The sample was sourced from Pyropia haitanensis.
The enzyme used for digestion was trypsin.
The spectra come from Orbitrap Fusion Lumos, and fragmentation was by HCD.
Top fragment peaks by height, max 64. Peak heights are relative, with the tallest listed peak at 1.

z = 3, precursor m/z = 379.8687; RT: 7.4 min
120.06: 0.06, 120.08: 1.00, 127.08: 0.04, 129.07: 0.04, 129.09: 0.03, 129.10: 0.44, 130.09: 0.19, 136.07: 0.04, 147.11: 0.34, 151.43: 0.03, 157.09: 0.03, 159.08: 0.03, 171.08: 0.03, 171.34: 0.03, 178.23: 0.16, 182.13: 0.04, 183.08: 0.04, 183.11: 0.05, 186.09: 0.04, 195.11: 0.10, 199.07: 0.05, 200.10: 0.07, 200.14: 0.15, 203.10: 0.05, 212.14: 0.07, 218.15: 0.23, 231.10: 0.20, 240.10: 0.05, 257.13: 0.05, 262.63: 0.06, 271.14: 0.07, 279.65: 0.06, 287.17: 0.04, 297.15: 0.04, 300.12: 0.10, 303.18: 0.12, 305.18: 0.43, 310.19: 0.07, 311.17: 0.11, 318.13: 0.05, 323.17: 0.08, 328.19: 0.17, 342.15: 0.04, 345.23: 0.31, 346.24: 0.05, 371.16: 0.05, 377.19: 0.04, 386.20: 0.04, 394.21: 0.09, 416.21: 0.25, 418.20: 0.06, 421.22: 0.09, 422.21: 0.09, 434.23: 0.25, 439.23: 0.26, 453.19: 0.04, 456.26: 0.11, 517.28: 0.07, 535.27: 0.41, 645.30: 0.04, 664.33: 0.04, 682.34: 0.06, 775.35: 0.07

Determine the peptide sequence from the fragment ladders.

The precursor ion (m/z 379.8687, charge 3+) has a neutral mass of 1136.584 Da.

y series, read from the C-terminus, beginning at water plus a proton (19.018):
y1 147.11: +128.09 = K
y2 218.15: +71.04 = A
y3 305.18: +87.03 = S
y4 434.23: +129.05 = E
y5 535.27: +101.04 = T
y6 682.34: +147.07 = F
From the last y ion to the whole peptide (MH+): 455.25 = an unassigned stretch

Start at 1.007 (a proton) and follow the b series from the N-terminus:
b2 200.14: +199.13 = possibly A + K
b3 328.19: +128.05 = Q
b4 456.26: +128.07 = Q

Sequence with mass gaps: [199.13]QQFTESAK.

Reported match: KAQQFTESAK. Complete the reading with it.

KA accounts for the 199.13 gap (calc. 199.132).
Calculated mass 1136.583 Da; observed 1136.584 Da.

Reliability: 0.99
Peak assignments: y1 at 147.11 | y2 at 218.15 | y3 at 305.18 | y4 at 434.23 | y5 at 535.27 | y6 at 682.34 | b2 at 200.14 | b3 at 328.19 | b4 at 456.26 | y1-H2O at 129.10 | y1-NH3 at 130.09 | y3-H2O at 287.17 | y4-H2O at 416.21 | y6-H2O at 664.33 | b2-H2O at 182.13 | b2-NH3 at 183.11 | b3-H2O at 310.19 | b3-NH3 at 311.17 | b4-NH3 at 439.23 | internal-SA at 159.08 | internal-AQ at 200.10 | internal-QQ at 257.13 | internal-TES-H2O at 300.12 | internal-TES at 318.13 | immonium F at 120.08